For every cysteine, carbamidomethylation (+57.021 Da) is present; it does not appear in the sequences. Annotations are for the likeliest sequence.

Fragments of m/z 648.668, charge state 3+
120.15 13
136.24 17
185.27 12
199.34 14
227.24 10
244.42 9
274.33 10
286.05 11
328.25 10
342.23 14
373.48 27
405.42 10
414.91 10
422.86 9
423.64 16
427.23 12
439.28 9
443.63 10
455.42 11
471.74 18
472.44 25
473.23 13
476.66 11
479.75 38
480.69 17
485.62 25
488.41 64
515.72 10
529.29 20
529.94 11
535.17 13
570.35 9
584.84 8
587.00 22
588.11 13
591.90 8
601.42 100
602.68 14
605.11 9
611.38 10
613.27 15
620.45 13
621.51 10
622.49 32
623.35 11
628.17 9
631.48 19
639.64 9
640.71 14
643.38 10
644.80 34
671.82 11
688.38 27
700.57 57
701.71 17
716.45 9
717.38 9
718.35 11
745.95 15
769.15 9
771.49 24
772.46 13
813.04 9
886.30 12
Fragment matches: 274.33 (y2), 373.48 (y3), 488.41 (y4), 601.42 (y5), 700.57 (y6), 771.49 (y7), 716.45 (b7), 479.75 (b9++), 529.29 (b10++), 587.00 (b11++), 622.49 (b12++), 671.82 (b13++), 570.35 (b5-H2O), 136.24 (Y immonium), 701.71 (y6 M+1), 772.46 (y7 M+1)
Candidate: GHYTEGAELVDAVLDVVR selected as M+1
Probability correct: 0.90
Mods: none; Elemental formula: C85H135N23O29; Calculated monoisotopic mass: 1941.9796 Da; Matched intensity: 43%; Bond coverage: 9 of 17; Measured neutral mass: 1942.982 Da (M+1 peak)

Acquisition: The study covers Homo sapiens and Mus musculus. Retinas lysed in urea buffer, FASP trypsin digestion, C18 desalting; TiO2 phosphopeptide enrichment for phospho runs. Nano-LC on 50 cm PepMap C18, Orbitrap Fusion Lumos, data-dependent stepped HCD, label-free quantification. The sample: genotype: Abca4-/-Rdh8-/- double knockout; material: retina. Cleaved with trypsin. The mass spectrometer used was Orbitrap Fusion Lumos, with HCD as the fragmentation method. Fragment tolerance: 0.5 m/z.